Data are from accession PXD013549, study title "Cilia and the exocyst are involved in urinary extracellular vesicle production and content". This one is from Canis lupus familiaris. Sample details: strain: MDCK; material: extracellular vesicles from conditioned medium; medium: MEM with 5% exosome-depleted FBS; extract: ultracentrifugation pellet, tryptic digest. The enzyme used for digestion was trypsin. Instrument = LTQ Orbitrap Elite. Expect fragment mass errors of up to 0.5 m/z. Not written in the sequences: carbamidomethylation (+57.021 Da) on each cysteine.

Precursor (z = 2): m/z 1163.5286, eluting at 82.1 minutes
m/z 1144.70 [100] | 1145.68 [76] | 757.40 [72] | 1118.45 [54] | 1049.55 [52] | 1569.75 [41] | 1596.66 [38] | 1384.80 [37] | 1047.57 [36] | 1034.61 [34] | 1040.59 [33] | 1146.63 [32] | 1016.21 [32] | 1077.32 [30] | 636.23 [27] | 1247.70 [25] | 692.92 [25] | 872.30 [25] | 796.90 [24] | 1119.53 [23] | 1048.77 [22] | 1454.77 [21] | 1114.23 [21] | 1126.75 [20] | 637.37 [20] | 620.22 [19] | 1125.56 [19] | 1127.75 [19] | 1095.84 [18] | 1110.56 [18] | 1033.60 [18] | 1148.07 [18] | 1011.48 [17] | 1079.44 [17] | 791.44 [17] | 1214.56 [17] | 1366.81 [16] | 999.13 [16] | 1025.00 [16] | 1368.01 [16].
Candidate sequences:
#1 IDTSPESPDHYLVDHCIDGR 0.90
Modifications: only the fixed ones; Formula: C98H148N28O36S; Monoisotopic mass: 2325.0332 Da; Precursor error: +4.1 ppm; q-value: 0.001; Measured neutral mass: 2325.043 Da
Ion assignments:
  620.22 y5
  757.40 y6
  872.30 y7
  1247.70 y10
  1384.80 y11
  692.92 y11²⁺
  1596.66 y13
  999.13 y17²⁺
  1049.55 y18²⁺
  1079.44 b10
  1454.77 b13
  1569.75 b14
  1214.56 a11